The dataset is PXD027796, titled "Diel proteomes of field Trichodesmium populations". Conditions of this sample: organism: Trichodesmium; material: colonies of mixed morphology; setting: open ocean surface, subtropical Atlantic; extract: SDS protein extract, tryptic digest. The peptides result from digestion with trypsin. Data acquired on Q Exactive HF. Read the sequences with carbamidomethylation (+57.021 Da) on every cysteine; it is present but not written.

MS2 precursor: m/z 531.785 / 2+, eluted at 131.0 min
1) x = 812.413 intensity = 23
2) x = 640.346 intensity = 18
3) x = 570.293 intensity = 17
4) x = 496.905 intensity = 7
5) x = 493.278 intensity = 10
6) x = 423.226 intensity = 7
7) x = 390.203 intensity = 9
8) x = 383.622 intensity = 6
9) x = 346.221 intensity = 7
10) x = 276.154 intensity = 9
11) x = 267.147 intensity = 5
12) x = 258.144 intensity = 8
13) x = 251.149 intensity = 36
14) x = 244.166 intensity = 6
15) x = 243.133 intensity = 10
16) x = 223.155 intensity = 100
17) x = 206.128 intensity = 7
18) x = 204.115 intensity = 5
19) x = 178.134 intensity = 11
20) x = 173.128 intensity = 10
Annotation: 276.154 (y2 +EK), 423.226 (y3 +F), 570.293 (y4 +F), 812.413 (y6 +LE), 251.149 (b2 +HI), 493.278 (b4 +LE), 640.346 (b5 +F), 258.144 (y2-H2O), 346.221 (b3-H2O), 223.155 (a2), 243.133 (internal LE), 390.203 (internal LEF)
Proposed peptide: HILEFFEK
How sure: almost certain
Not ruled out: none found
Chemical formula: C52H75N11O13 | Share of listed intensity explained: 82% | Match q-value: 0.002 | Stretches of unproven order: H1-I2, L3-E4, E7-K8